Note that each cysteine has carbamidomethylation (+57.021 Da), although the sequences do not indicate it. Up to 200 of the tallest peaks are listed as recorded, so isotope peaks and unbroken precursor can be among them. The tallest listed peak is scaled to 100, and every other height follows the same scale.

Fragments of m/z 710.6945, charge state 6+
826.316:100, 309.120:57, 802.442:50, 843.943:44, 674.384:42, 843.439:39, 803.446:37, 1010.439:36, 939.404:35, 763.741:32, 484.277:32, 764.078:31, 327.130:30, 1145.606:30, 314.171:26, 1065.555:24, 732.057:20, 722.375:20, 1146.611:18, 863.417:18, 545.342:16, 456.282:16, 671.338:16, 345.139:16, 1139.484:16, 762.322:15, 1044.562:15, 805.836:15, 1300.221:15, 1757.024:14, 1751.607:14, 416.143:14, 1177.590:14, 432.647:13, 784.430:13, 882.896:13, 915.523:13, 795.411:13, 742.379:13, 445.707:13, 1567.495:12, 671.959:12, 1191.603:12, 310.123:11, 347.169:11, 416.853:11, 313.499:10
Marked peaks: 545.342: y4+, 674.384: y5+, 802.442: y6+, 915.523: y7+, 1044.562: y8+, 1145.606: y9+, 843.439: y15++, 763.741: y21+++, 345.139: b3+, 784.430: y6-H2O+, 327.130: b3-H2O+, 671.338: internal PTESQK, 764.078: y21+++ 13C, 803.446: y6+ 13C, 843.943: y15++ 13C, 1146.611: y9+ 13C
Putative peptide: ESQGSDSSKPPLSPTESQKPPPSPKPTGPSTTEIQEEIRK (confidence 0.60)
Observed mass: 4258.123 Da

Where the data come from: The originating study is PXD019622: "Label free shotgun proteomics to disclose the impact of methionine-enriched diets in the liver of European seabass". The biological material was derived from Dicentrarchus labrax. Protease: trypsin. Instrument | Q Exactive.